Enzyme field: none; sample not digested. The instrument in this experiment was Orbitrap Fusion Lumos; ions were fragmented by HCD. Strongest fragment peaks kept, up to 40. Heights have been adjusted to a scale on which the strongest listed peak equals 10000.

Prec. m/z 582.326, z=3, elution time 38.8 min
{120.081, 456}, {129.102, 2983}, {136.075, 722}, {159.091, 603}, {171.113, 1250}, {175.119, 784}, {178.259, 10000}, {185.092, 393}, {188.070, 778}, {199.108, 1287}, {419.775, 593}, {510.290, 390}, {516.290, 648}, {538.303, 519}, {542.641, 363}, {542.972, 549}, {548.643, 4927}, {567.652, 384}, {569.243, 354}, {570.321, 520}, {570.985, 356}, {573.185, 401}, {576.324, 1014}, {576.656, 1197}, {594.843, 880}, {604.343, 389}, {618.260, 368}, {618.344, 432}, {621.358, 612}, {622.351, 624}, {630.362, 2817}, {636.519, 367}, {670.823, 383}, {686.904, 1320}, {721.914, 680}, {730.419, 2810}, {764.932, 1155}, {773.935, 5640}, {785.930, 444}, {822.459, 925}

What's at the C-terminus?
Arginine [R].

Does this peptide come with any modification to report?
The answer is no.

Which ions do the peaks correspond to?
175.119 (y1 +R) | 538.303 (y9²⁺) | 594.843 (y10²⁺ +L) | 630.362 (y11²⁺ +A) | 686.904 (y12²⁺ +L) | 730.419 (y13²⁺ +S) | 773.935 (y14²⁺ +S) | 516.290 (y14³⁺) | 822.459 (y15²⁺ +P) | 548.643 (y15³⁺) | 199.108 (b2 +TP) | 785.930 (b15²⁺) | 621.358 (y11-H2O²⁺) | 764.932 (y14-H2O²⁺) | 171.113 (a2) | 576.324 (parent-H2O³⁺) | 576.656 (parent-NH3³⁺) | 185.092 (PS internal)

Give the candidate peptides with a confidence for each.
TPSSLALTSASRIRER, very high